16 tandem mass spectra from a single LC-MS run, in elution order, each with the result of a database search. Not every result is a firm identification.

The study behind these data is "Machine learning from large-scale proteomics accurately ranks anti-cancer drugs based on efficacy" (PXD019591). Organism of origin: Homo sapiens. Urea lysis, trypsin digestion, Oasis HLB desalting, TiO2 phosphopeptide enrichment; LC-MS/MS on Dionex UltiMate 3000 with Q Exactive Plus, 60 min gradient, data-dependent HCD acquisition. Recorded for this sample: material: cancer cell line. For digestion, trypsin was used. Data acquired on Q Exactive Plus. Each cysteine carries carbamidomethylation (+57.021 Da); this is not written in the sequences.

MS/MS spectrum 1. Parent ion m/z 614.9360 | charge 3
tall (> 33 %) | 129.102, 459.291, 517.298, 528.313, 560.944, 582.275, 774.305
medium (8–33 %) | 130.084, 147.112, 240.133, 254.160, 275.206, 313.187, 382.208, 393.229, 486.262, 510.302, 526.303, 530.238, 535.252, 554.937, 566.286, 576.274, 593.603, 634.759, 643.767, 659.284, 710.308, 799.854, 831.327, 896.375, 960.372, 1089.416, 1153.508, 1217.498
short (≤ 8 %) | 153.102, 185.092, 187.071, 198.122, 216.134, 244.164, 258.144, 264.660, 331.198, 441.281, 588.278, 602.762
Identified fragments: y1+ 147.112, y2+ 275.206, y4+ 459.291, y9++ 535.252, b2+ 254.160, b4+ 530.238, b5+ 659.284, b6+ 774.305, b7+ 831.327, b8+ 960.372, b9+ 1089.416, b10+ 1217.498, y1-H2O+ 129.102, y1-NH3+ 130.084, y4-H2O+ 441.281, y5-H3PO4+ 528.313, y5-H3PO4++ 264.660, y7-H3PO4++ 393.229, y9-H3PO4++ 486.262, b6-CH4SO+ 710.308, b8-CH4SO+ 896.375, b10-CH4SO+ 1153.508, b11-H3PO4++ 643.767, b14-H3PO4++ 799.854, precursor-H3PO4+++ 582.275, precursor-CH4SO+++ 593.603, PS internal 185.092, GE internal 187.071, SK-H2O internal 198.122, SK internal 216.134, EK-H2O internal 240.133, EK internal 258.144, PSK internal 313.187
Best candidate: RPM(ox)EEDGEEKS(ph)PSKK - firm, 99%
Formula: C71H120N21O32PS | Matched intensity: 78% | Bond coverage: 11 of 14

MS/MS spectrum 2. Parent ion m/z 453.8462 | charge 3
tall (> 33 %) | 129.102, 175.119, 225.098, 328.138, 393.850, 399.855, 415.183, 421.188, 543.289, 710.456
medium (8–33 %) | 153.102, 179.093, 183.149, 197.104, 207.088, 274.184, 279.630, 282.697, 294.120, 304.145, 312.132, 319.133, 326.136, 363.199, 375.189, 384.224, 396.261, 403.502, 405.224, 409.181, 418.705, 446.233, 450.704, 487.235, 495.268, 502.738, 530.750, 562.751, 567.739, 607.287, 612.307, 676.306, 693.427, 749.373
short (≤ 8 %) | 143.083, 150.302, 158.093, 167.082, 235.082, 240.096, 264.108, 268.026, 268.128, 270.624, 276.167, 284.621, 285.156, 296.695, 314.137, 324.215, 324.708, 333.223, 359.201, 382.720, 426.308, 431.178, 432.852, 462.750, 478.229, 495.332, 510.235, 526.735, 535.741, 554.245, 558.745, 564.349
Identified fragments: y1+ 175.119, y2+ 276.167, y3+ 363.199, y4+ 510.235, y5+ 607.287, y5++ 304.145, b2+ 225.098, y1-NH3+ 158.093, y4-CH4SO+ 446.233, y5-CH4SO+ 543.289, y6-H3PO4+ 676.306, y8-H3PO4++ 450.704, y10-H3PO4++ 562.751, b2-H2O+ 207.088, b4-H2O+ 431.178, b5-H2O++ 284.621, b6-H3PO4++ 328.138, a2+ 197.104, precursor-H3PO4+++ 421.188, SHS-H2O internal 294.120, SHS internal 312.132
Best candidate: HSHSHS(ph)PM(ox)STR - tentative, 50% / HSHS(ph)HSPM(ox)STR - tentative, 45%

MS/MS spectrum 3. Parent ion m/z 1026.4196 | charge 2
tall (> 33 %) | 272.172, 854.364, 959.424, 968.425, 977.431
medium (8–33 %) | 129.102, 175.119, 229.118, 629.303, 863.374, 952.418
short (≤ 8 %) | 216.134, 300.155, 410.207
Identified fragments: y1+ 175.119, y2+ 272.172, b2+ 229.118, b3+ 300.155, y6-H3PO4+ 629.303, y9-H3PO4+ 952.418, y16-H3PO4++ 863.374, precursor-H3PO4++ 977.431, SK internal 216.134
Best candidate: IDASKNEEDEGHSNSS(ph)PR - fair, 80% / anything else - speculative, 20%

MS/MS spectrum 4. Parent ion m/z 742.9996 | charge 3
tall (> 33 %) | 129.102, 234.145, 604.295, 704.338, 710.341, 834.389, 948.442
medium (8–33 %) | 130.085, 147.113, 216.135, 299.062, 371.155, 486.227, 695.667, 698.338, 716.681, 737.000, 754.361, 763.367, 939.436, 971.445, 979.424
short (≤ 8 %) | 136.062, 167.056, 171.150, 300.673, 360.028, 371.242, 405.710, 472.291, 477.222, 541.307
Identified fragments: y1+ 147.113, y2+ 234.145, y6+ 604.295, y8+ 834.389, y9+ 971.445, y9++ 486.227, b3+ 371.242, b4+ 472.291, y1-H2O+ 129.102, y1-NH3+ 130.085, y2-H2O+ 216.135, y9-H2O++ 477.222, b5-H3PO4+ 541.307, b14-H3PO4++ 763.367, b18-H3PO4++ 948.442, precursor-H3PO4+++ 710.341, precursor-H2O+++ 737.000, PTGD internal 371.155
Best candidate: LTRTS(ph)GETTQTHTEPTGDSK - tentative, 45% / LTRTSGET(ph)TQTHTEPTGDSK - speculative, 15% / LTRTSGETT(ph)QTHTEPTGDSK - speculative, 15% / LTRT(ph)SGETTQTHTEPTGDSK - speculative, 5% / anything else - speculative, 20%

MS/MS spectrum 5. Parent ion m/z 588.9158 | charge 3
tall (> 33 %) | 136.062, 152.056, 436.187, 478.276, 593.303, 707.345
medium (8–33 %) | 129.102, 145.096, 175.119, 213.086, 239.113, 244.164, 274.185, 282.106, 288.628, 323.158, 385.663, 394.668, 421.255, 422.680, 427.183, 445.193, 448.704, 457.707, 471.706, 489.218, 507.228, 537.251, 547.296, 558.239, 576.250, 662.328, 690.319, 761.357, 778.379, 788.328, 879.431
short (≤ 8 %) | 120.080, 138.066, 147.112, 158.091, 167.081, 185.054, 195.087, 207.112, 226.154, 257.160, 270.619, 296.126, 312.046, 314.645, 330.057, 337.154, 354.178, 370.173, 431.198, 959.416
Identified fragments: y1+ 175.119, y2+ 274.185, y3+ 421.255, y4+ 478.276, y5+ 593.303, y6+ 707.345, y6++ 354.178, y7+ 778.379, y8+ 879.431, b2+ 239.113, b5+ 507.228, y1-NH3+ 158.091, y2-NH3+ 257.160, y6-NH3+ 690.319, y7-NH3+ 761.357, y10-H2O++ 537.251, b5-H2O+ 489.218, b6-H3PO4+ 576.250, b6-H3PO4++ 288.628, b7-H3PO4++ 337.154, b8-H3PO4+ 788.328, b8-H3PO4++ 394.668, b9-H3PO4++ 445.193, PD internal 213.086, TGPN internal 370.173, F immonium 120.080
Best candidate: HTGPNS(ph)PDTANDGFVR - firm, 99%
Formula: C70H106N23O29P | Matched intensity: 59% | Bond coverage: 10 of 15

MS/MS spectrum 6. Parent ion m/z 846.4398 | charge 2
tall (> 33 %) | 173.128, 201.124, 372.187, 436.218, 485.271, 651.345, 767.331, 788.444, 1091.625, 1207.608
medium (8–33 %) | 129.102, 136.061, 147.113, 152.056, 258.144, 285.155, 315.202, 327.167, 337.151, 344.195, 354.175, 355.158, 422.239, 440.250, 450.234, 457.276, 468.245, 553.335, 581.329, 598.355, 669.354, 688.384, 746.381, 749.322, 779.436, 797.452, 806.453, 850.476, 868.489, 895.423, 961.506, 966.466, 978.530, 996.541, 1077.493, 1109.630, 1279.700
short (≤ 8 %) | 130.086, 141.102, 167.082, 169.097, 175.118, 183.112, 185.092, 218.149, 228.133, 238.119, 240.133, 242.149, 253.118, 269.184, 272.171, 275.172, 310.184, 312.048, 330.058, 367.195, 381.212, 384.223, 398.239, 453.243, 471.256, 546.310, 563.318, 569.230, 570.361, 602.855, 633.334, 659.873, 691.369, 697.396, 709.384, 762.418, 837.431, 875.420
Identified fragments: y1+ 147.113, y2+ 218.149, y3+ 315.202, y5+ 569.230, y7+ 767.331, y8+ 895.423, y9+ 966.466, y11+ 1207.608, y14++ 746.381, b2+ 201.124, b3+ 258.144, b4+ 372.187, b5+ 485.271, b6+ 598.355, b8+ 797.452, y1-H2O+ 129.102, y1-NH3+ 130.086, y4-H3PO4+ 384.223, y5-H3PO4+ 471.256, y7-H3PO4+ 669.354, y7-H2O+ 749.322, y9-H3PO4+ 868.489, y10-H3PO4+ 996.541, y10-NH3+ 1077.493, y11-H3PO4+ 1109.630, y14-H3PO4++ 697.396, b2-H2O+ 183.112, b3-H2O+ 240.133, b4-H2O+ 354.175, b4-NH3+ 355.158, b5-NH3+ 468.245, b6-NH3+ 581.329, b7-NH3+ 709.384, b8-H2O+ 779.436, b13-H3PO4+ 1279.700, a2+ 173.128, a5+ 457.276, a6+ 570.361, precursor-H2O++ 837.431, PA-CO internal 141.102, PA internal 169.097, NI internal 228.133, LQ internal 242.149, LGN internal 285.155, LGNI internal 398.239
Best candidate: SLGNILQAKPTSS(ph)PAK - fair, 80% / SLGNILQAKPTS(ph)SPAK - speculative, 15%

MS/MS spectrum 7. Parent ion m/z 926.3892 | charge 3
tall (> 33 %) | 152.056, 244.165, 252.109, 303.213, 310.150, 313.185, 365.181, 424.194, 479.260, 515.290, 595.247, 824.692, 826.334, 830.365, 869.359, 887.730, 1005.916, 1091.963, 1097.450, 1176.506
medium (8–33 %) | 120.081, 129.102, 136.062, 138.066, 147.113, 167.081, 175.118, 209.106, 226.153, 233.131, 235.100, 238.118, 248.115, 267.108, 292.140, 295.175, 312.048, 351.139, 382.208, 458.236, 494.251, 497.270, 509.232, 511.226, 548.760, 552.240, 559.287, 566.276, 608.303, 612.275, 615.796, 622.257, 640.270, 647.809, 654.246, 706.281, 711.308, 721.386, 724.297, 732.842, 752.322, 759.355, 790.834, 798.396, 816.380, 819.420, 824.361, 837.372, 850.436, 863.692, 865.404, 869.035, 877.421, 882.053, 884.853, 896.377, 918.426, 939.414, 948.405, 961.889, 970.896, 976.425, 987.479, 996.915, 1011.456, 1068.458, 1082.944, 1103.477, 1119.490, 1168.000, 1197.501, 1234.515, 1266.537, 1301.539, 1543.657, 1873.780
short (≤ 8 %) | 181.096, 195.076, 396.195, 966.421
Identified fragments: y1+ 147.113, y2+ 244.165, y5+ 595.247, y6+ 724.297, y7+ 837.372, y8+ 966.421, y9+ 1103.477, y9++ 552.240, y13++ 790.834, y16++ 976.425, y21++ 1234.515, b3+ 310.150, b4+ 424.194, b5+ 511.226, b6+ 640.270, b7+ 711.308, b8+ 826.334, b9+ 939.414, b10+ 1068.458, b11+ 1197.501, b17++ 970.896, b19++ 1091.963, y1-H2O+ 129.102, y2-H2O+ 226.153, y3-H3PO4+ 313.185, y5-H3PO4+ 497.270, y6-H2O+ 706.281, y8-H2O+ 948.405, b3-H2O+ 292.140, b6-H2O+ 622.257, b12-H2O+ 1266.537, b17-H2O++ 961.889, b19-H2O++ 1082.944, a6+ 612.275, EHEL internal 509.232, F immonium 120.081
Best candidate: TAHNSEADLEESFNEHELEPSS(ph)PK - firm, 98%
Formula: C113H170N31O49P | Matched intensity: 42% | Bond coverage: 16 of 23

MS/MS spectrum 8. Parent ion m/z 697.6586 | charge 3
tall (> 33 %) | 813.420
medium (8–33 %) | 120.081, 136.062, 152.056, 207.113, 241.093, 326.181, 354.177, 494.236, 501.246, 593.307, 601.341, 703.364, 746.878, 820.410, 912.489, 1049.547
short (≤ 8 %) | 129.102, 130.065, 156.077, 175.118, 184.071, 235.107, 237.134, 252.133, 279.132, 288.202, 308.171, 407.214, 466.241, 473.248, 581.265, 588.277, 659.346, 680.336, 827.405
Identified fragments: y1+ 175.118, y6+ 601.341, y8+ 813.420, y8++ 407.214, y9+ 912.489, y10+ 1049.547, y14++ 703.364, y15++ 746.878, y16++ 820.410, b3-H3PO4+ 184.071, b4-H3PO4+ 241.093, b5-H3PO4+ 354.177, b6-H3PO4+ 501.246, b7-H3PO4+ 588.277, FS-CO internal 207.113, FS internal 235.107, HV internal 237.134, AHV internal 308.171, PSTAH internal 494.236, PSTAHV internal 593.307, F immonium 120.081
Best candidate: GS(ph)GGLFSPSTAHVPDGALGQR - firm, 99%
Formula: C86H136N27O32P | Matched intensity: 76% | Bond coverage: 8 of 20

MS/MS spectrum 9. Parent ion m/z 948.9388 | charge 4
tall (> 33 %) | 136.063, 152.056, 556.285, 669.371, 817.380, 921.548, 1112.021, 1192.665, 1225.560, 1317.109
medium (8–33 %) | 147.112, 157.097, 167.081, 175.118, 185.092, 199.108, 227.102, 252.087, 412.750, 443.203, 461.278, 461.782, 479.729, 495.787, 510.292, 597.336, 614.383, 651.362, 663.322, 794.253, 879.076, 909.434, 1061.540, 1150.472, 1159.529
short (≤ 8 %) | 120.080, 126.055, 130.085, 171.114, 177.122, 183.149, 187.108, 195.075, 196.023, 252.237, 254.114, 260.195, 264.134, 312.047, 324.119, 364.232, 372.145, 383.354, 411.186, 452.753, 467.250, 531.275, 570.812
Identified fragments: y1+ 147.112, y2+ 260.195, y4+ 510.292, y17++ 909.434, y23++ 1225.560, y23+++ 817.380, b4+ 443.203, b5+ 556.285, b6+ 669.371, b10+ 1159.529, y1-NH3+ 130.085, b6-H2O+ 651.362, b10-H3PO4+ 1061.540, b10-H3PO4++ 531.275, HLL internal 364.232, PEPS internal 411.186, F immonium 120.080
Best candidate: SFAHLLPS(ph)PEPSPEGSYVGQHSQGLGGHYADSYLK - good, 90%
Formula: C167H243N44O56P | Matched intensity: 38% | Bond coverage: 9 of 34

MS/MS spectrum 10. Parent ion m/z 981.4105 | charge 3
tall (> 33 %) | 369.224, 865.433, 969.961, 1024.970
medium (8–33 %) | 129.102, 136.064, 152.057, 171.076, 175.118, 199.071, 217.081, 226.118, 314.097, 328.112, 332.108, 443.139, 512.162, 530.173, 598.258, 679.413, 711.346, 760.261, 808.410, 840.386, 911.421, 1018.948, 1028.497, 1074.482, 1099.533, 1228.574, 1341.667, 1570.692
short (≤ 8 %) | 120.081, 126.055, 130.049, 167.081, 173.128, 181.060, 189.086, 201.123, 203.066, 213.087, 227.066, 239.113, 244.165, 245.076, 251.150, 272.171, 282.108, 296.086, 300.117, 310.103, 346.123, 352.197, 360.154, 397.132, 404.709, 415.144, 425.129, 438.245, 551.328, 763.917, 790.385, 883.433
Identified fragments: y1+ 175.118, y2+ 272.171, y3+ 369.224, y17++ 1018.948, b2+ 217.081, b3+ 346.123, y3-NH3+ 352.197, y4-H3PO4+ 438.245, y5-H3PO4+ 551.328, y7-H3PO4+ 808.410, y7-H3PO4++ 404.709, y8-H3PO4+ 865.433, y9-H3PO4+ 1028.497, y10-H3PO4+ 1099.533, y11-H3PO4+ 1228.574, y12-H3PO4+ 1341.667, y14-H3PO4++ 790.385, y17-H3PO4++ 969.961, b2-H2O+ 199.071, b3-H2O+ 328.112, b4-H2O+ 443.139, b5-H2O+ 530.173, b7-H2O+ 760.261, a2+ 189.086, DS internal 203.066, QP internal 226.118, ED-H2O internal 227.066, TH internal 239.113, ED internal 245.076, HL internal 251.150, SED-H2O internal 314.097, SED internal 332.108, PFD internal 360.154, PFDTH internal 598.258, PFDTHL internal 711.346, F immonium 120.081
Best candidate: ESEDSETQPFDTHLEAYGPCLS(ph)PPR - firm, 99%
Formula: C122H181N32O49PS | Matched intensity: 72% | Bond coverage: 6 of 24

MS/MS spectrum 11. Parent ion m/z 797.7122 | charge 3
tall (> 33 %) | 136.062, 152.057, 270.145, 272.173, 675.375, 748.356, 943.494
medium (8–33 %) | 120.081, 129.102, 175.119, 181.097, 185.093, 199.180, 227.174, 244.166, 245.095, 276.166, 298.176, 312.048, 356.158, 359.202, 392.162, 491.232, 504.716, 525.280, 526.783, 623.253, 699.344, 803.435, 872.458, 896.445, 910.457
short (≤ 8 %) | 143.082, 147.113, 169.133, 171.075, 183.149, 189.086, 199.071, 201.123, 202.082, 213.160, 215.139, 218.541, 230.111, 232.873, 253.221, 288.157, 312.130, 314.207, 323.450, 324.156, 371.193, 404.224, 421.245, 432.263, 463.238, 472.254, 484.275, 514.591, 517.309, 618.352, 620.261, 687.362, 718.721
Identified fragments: y1+ 175.119, y2+ 276.166, y3+ 404.224, y4+ 517.309, y5+ 618.352, y6+ 675.375, y7+ 803.435, b2+ 189.086, b3+ 288.157, y8-H3PO4+ 872.458, y9-H3PO4+ 943.494, y9-H3PO4++ 472.254, y16-H3PO4++ 896.445, b2-H2O+ 171.075, b3-H2O+ 270.145, b5-H2O+ 484.275, TVL internal 314.207, PM(ox)F internal 392.162, PM(ox)FV internal 491.232, F immonium 120.081
Best candidate: STVLTPM(ox)FVETQAS(ph)QGTLQTR - firm, 99%
Formula: C98H164N27O38PS | Matched intensity: 35% | Bond coverage: 9 of 20

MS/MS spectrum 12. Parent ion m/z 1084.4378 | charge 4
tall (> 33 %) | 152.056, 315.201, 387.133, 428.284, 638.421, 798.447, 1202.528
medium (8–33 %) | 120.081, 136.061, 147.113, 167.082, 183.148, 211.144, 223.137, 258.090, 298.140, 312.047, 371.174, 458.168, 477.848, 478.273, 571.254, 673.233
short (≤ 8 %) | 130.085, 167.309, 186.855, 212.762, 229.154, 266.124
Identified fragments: y1+ 147.113, y3+ 315.201, y4+ 428.284, y6+ 638.421, y7+ 798.447, b2+ 266.124, b4+ 478.273, y1-NH3+ 130.085, PI-CO internal 183.148, PI internal 211.144, CP internal 258.090, LCP internal 371.174
Best candidate: HQIVTMS(ph)NDVSEEES(ph)EEEEEDSDEEEVELCPILPAK - speculative, 10% / HQIVTMS(ph)NDVS(ph)EEESEEEEEDSDEEEVELCPILPAK - speculative, 10% / HQIVTMS(ph)NDVSEEESEEEEEDS(ph)DEEEVELCPILPAK - speculative, 10% / HQIVT(ph)MSNDVSEEES(ph)EEEEEDSDEEEVELCPILPAK - speculative, 5% / anything else - fair, 65%

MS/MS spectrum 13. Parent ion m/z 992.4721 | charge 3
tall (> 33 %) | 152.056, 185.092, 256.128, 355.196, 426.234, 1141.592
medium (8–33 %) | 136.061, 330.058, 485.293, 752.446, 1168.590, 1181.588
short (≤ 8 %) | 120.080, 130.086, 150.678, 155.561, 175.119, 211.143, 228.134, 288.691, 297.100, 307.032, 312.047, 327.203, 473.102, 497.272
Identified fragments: y1+ 175.119, y4+ 485.293, y7+ 752.446, b2+ 185.092, b3+ 256.128, b4+ 355.196, b5+ 426.234, b6+ 497.272, a3+ 228.134, a4+ 327.203, PL internal 211.143
Best candidate: (ac)-AAAVAAPLAAGGEEAAATTS(ph)VPGS(ph)PGLPGRR - tentative, 50% / (ac)-AAAVAAPLAAGGEEAAATT(ph)SVPGS(ph)PGLPGRR - speculative, 15% / (ac)-AAAVAAPLAAGGEEAAAT(ph)TSVPGS(ph)PGLPGRR - speculative, 15% / anything else - speculative, 20%

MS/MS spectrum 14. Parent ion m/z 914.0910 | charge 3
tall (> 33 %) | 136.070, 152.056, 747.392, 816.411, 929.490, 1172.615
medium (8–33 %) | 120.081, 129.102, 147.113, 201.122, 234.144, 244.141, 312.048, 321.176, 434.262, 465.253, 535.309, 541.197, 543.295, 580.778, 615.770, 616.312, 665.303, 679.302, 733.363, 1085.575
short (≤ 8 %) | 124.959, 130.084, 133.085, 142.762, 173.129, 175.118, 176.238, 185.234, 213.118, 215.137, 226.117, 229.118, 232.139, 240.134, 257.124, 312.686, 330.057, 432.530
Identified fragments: y1+ 147.113, y2+ 234.144, y3+ 321.176, y4+ 434.262, y5+ 535.309, y7+ 747.392, b2+ 229.118, b6+ 733.363, b12++ 679.302, y1-H2O+ 129.102, y1-NH3+ 130.084, y8-H3PO4+ 816.411, y9-H3PO4+ 929.490, y9-H3PO4++ 465.253, y11-H3PO4+ 1085.575, y11-H3PO4++ 543.295, y12-H3PO4+ 1172.615, b11-H3PO4++ 580.778, a2+ 201.122, F immonium 120.081
Best candidate: IDYQGRPS(ph)GGFVISGVLS(ph)PDTISSK - firm, 99%
Formula: C114H184N30O44P2 | Matched intensity: 58% | Bond coverage: 9 of 24

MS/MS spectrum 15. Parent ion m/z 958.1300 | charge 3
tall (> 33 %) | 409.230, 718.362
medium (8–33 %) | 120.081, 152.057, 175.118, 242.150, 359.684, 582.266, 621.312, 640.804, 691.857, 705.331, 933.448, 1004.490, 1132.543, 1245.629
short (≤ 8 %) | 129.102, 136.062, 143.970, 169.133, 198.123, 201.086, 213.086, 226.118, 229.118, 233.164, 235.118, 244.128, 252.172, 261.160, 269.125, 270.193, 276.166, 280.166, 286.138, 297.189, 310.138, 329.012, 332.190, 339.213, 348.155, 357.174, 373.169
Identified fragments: y1+ 175.118, y3+ 409.230, y5+ 621.312, y6+ 718.362, y6++ 359.684, y8+ 933.448, y9+ 1004.490, y10+ 1132.543, y11+ 1245.629, b2+ 270.193, b11++ 640.804, b12++ 705.331, b3-H3PO4+ 339.213, b10-H2O++ 582.266, b13-H3PO4++ 691.857, QP-CO internal 198.123, EA internal 201.086, PD internal 213.086, QP internal 226.118, VE internal 229.118, FL-CO internal 233.164, PH internal 235.118, LQ internal 242.150, VSG internal 244.128, FL internal 261.160, GVE internal 286.138, PPD internal 310.138, EAF internal 348.155, EQV internal 357.174, SGVE internal 373.169, F immonium 120.081
Best candidate: RLS(ph)LMEQVSGVEAFLQASQPPDPHR - fair, 65% / RLSLMEQVS(ph)GVEAFLQASQPPDPHR - speculative, 35%

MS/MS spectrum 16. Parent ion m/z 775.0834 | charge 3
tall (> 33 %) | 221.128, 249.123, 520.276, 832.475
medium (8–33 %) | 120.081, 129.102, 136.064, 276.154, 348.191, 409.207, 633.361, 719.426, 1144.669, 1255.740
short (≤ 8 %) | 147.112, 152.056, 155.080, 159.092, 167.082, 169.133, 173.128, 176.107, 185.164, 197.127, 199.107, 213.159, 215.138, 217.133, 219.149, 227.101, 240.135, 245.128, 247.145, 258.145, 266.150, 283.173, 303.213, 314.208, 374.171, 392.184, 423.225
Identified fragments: y1+ 147.112, y2+ 276.154, y3+ 423.225, y4+ 520.276, y5+ 633.361, y11+ 1255.740, b2+ 249.123, b3+ 348.191, y1-H2O+ 129.102, y2-H2O+ 258.145, y13-H3PO4++ 719.426, y15-H3PO4++ 832.475, a2+ 221.128, PG internal 155.080, VL-CO internal 185.164, LT-H2O internal 197.127, TP internal 199.107, VL internal 213.159, LT internal 215.138, PF-CO internal 217.133, FV-CO internal 219.149, PE internal 227.101, PF internal 245.128, FV internal 247.145, VLT internal 314.208, PFE internal 374.171, F immonium 120.081
Best candidate: TFVLTPELS(ph)PGKLQVLPFEK - firm, 99%
Formula: C107H172N23O32P | Matched intensity: 87% | Bond coverage: 8 of 19